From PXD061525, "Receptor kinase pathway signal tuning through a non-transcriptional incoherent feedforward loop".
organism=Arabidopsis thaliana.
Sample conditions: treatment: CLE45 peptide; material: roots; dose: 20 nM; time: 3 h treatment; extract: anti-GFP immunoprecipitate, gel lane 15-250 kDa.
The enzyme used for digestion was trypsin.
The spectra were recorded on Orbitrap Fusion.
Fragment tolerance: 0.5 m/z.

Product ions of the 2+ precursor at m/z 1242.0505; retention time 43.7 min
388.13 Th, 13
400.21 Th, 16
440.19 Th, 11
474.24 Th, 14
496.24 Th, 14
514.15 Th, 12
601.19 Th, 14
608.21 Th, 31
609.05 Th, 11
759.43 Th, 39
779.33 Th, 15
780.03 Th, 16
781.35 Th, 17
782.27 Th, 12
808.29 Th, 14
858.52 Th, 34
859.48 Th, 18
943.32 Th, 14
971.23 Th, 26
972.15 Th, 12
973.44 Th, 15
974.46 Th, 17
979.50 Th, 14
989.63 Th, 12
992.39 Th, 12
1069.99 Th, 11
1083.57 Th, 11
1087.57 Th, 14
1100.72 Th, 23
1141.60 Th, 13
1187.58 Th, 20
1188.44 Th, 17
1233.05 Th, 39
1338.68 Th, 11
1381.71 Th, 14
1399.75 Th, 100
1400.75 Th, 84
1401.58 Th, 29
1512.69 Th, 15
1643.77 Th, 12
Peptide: SGEEEEM(ox)YLPDTIDVGTSNPQR, 0.90
Elemental formula: C102H159N27O43S
Calculated mass: 2482.0806 Da
Error: +2.4 ppm
Intensity explained: 62%
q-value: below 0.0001
Measured neutral mass: 2482.086 Da
Stretches of unproven order: S1-M7, P10-D11, T12-I13, G16-T17, S18-N19, P20-R22
Annotation:
mz,ion
1399.75,y13+
1400.75,y13+ 13C
1233.05,precursor-H2O++
759.43,y7+
858.52,y8+
971.23,b8+
1187.58,y11+
859.48,y8+ 13C
1188.44,y11+ 13C
400.21,y3+
1512.69,y14+
973.44,y9+
1381.71,y13-H2O+
808.29,b7+
943.32,a8+
496.24,y4-H2O+
601.19,y5+
972.15,b8+ 13C
514.15,y4+ or b5-H2O+